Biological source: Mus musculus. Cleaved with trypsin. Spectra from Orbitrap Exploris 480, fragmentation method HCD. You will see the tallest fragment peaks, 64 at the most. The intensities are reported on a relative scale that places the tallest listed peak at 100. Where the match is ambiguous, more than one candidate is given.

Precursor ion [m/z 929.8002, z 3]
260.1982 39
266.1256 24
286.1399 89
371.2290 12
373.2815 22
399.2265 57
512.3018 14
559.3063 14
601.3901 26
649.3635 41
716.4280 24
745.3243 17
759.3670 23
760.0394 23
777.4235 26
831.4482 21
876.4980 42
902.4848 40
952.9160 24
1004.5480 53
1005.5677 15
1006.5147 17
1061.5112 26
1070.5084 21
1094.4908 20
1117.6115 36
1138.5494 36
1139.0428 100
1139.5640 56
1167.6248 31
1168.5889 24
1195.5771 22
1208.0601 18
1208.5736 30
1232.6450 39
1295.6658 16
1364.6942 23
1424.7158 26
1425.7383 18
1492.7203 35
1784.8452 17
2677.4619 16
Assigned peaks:
y2: 260.1982
y3: 373.2815
y5: 601.3901
y6: 716.4280
y7: 831.4482
y8: 902.4848
y10: 1117.6115
y10^2: 559.3063
y11: 1232.6450
y13: 1492.7203
y19^2: 1138.5494
b3: 286.1399
b4: 399.2265
b5: 512.3018
b6: 649.3635
b7: 777.4235
b8: 876.4980
b9: 1004.5480
b10: 1167.6248
b11: 1295.6658
b12: 1424.7158
b21^2: 1208.0601
y18-NH3^2: 1061.5112
a4: 371.2290
internal HQ: 266.1256
Best match: GEVLIHQVQYQEMDSKADDLDLLK, probability 99%
Chemical formula: C121H195N31O42S; Theoretical neutral mass: 2786.3797 Da; Explained intensity: 63%; From protein: Scavenger receptor cysteine-rich type 1 protein M130 (Cd163, Q2VLH6); Taxon: Mus musculus; Neutral mass: 2786.379 Da